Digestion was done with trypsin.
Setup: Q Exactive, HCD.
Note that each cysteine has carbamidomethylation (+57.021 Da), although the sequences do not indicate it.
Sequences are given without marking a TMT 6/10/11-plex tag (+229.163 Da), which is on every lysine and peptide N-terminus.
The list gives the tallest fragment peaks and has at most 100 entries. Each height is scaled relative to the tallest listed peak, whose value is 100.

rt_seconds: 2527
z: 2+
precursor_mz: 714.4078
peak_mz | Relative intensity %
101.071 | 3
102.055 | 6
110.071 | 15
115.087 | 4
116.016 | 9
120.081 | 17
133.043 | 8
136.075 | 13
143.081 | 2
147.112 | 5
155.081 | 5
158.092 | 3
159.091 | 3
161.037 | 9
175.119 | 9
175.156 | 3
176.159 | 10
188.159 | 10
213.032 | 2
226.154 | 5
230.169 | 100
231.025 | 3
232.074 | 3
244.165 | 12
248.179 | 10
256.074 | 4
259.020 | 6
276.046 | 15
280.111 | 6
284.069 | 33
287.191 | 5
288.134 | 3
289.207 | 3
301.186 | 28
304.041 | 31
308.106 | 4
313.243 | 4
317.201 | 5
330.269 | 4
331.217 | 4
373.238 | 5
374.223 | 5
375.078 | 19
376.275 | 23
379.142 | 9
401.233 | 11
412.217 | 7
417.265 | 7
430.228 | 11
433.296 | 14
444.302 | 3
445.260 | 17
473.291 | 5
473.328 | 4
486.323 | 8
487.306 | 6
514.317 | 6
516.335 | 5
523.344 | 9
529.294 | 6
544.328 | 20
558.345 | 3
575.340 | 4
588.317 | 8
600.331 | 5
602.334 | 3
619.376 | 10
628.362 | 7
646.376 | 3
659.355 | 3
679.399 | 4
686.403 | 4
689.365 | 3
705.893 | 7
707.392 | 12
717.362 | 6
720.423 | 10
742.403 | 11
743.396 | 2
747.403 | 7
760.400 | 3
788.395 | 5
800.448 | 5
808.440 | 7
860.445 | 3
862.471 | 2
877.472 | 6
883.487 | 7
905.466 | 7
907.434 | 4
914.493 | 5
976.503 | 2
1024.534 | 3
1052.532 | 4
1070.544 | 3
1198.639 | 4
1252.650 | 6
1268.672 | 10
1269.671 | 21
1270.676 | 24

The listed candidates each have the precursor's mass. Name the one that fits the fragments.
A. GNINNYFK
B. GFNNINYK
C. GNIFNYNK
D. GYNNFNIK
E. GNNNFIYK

A (GNINNYFK). Looking at matched b and y ions, we get 12 for A, 3 for B, 6 for C, 3 for D and 4 for E.

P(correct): 0.99
Interpreted peaks: 120.081 is immonium F, 136.075 is immonium Y, 230.169 is intact tag, 287.191 is b(1)+, 373.238 is a(2)+, 376.275 is y(1)+, 401.233 is b(2)+, 486.323 is a(3)+, 514.317 is b(3)+, 523.344 is y(2)+, 628.362 is b(4)+, 686.403 is y(3)+, 705.893 is p-NH3++, 742.403 is b(5)+, 800.448 is y(4)+, 877.472 is a(6)+, 905.466 is b(6)+, 914.493 is y(5)+, 1024.534 is a(7)+, 1052.532 is b(7)+